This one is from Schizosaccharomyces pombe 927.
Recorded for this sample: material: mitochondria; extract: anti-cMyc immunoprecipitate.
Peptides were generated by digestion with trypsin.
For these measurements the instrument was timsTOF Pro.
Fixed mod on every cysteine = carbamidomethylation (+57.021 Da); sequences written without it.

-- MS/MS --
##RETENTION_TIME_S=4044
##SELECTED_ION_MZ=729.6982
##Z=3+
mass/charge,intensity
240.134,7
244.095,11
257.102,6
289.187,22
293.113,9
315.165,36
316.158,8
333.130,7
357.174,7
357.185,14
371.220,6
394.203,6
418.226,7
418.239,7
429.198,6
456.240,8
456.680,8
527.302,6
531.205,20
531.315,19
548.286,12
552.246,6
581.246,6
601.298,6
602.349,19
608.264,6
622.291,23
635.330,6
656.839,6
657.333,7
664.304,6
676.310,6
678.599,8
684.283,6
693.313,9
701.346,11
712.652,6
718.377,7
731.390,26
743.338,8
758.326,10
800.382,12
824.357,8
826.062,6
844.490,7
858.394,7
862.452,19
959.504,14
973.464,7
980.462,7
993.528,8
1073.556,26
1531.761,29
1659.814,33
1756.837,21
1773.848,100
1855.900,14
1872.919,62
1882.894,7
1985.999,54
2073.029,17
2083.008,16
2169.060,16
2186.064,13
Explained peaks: 1773.85 y16 | 1872.92 y17 | 1986.00 y18 | 315.17 b3 | 1659.81 y15 | 731.39 y7 | 1073.56 y10 | 289.19 y3 | 1756.84 y16-NH3 | 602.35 y6 | 531.32 y5 | 2073.03 y19 | 1855.90 y17-NH3 | 959.50 y9 | 244.10 internal NE | 418.23 y4 | 844.49 y8 | 657.33 y12-NH3²⁺ | 429.20 internal DLEA | 656.84 y12-H2O²⁺
Top candidate: NSLVNEAEEKNDLEAIEAAK, firm, 99%
Monoisotopic mass: 2186.0703 Da; Mass error: +1.1 ppm; Matched intensity: 55%; Bond coverage: 13 of 19; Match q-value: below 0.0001; Organism: Schizosaccharomyces pombe; Residues the ladder does not order: E6-K10, A18-K20